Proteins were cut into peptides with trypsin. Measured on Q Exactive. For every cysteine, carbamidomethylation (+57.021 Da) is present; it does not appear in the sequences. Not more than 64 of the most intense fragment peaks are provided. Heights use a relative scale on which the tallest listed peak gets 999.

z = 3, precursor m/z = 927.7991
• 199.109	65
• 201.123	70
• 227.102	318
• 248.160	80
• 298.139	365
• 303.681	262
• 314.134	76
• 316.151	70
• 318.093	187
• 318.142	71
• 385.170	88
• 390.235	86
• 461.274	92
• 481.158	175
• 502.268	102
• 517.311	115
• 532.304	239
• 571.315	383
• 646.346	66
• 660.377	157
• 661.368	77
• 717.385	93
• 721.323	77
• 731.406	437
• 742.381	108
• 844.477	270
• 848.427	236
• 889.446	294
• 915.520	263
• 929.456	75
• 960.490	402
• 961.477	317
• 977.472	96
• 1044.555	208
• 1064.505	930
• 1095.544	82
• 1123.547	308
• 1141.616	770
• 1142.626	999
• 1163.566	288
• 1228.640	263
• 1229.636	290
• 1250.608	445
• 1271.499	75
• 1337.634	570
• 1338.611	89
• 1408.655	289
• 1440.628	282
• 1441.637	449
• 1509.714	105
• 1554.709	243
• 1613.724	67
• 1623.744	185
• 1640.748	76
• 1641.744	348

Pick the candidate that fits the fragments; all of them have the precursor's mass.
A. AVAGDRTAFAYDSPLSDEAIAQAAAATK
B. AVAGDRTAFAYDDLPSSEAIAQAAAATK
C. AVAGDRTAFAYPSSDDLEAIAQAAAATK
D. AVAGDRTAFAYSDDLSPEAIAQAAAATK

Answer: D
The counts of b and y ions that match are 13 for A, 13 for B, 14 for C and 18 for D.

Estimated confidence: 99%
Peaks accounted for:
248.160	y(2)
298.139	internal-PEA
314.134	internal-SPE
316.151	internal-DLS
318.093	internal-SDD
385.170	internal-SPEA
390.235	y(4)
461.274	y(5)
481.158	internal-YSDD
532.304	y(6)
571.315	y(12) 2+
660.377	y(7)
731.406	y(8)
742.381	b(8)
844.477	y(9)
889.446	b(9)
915.520	y(10)
960.490	b(10)
1044.555	y(11)
1123.547	b(11)
1141.616	y(12)
1142.626	y(12) iso1
1228.640	y(13)
1229.636	y(13) iso1
1440.628	b(14)
1441.637	b(14) iso1
1623.744	b(16)-NH3
1640.748	b(16)